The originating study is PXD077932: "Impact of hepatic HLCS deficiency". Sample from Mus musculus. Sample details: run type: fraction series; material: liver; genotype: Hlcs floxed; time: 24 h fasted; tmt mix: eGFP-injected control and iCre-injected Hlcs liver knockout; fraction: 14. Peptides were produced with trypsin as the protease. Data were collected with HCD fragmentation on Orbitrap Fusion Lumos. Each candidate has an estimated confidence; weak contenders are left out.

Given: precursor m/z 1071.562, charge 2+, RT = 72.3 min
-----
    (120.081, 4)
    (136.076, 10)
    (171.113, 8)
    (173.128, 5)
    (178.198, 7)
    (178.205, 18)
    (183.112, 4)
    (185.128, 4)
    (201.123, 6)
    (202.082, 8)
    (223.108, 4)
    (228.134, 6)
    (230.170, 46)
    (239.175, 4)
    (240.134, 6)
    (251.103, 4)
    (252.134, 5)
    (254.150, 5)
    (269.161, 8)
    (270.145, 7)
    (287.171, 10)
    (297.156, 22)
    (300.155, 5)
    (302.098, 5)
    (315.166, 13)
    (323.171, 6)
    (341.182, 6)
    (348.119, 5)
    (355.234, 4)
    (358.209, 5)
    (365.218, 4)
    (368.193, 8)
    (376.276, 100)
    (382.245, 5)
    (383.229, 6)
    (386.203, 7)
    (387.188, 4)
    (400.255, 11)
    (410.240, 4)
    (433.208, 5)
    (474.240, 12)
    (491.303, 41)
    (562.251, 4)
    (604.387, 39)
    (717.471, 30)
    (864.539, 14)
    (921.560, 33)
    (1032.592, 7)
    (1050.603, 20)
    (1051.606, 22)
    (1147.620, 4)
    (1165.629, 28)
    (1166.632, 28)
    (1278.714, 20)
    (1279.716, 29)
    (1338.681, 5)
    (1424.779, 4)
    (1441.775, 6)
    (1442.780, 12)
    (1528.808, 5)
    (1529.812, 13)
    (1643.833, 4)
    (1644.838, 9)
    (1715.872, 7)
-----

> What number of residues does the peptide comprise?
18 residues.

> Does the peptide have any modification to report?
Yes, it carries a TMT 6/10/11-plex tag on K18.

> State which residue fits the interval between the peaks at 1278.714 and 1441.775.
Spacing 163.061 -> tyrosine (Y), residue mass 163.063.

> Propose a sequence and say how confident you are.
LGGSLADSYLDEGFLLDK[+229.1629] [98%]

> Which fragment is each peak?
376.276 -> y1 | 491.303 -> y2 | 604.387 -> y3 | 717.471 -> y4 | 864.539 -> y5 | 921.560 -> y6 | 1050.603 -> y7 | 1165.629 -> y8 | 1278.714 -> y9 | 1441.775 -> y10 | 1528.808 -> y11 | 1643.833 -> y12 | 171.113 -> b2 | 228.134 -> b3 | 315.166 -> b4 | 1032.592 -> y7-H2O | 1147.620 -> y8-H2O | 297.156 -> b4-H2O | 410.240 -> b5-H2O | 287.171 -> a4 | 173.128 -> int(SL-CO) | 183.112 -> int(SL-H2O) | 185.128 -> int(LA) | 201.123 -> int(SL) | 202.082 -> int(GGS) | 223.108 -> int(SY-CO) | 251.103 -> int(SY) | 300.155 -> int(LAD) | 302.098 -> int(DEG) | 387.188 -> int(SLAD) | 120.081 -> Imm-F | 136.076 -> Imm-Y | 230.170 -> intact tag | 1051.606 -> y7 iso1 | 1166.632 -> y8 iso1 | 1279.716 -> y9 iso1

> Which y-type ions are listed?
y1, y2, y3, y4, y5, y6, y7, y8, y9, y10, y11 and y12.

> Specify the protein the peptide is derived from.
T-complex protein 1 subunit beta (Cct2, P80314), residues 205 to 222.

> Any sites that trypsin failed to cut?
There are none.

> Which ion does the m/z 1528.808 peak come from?
m/z: 1528.808 | Ion: y11 | Description: the last 11 residues (SYLDEGFLLDK), charge 1+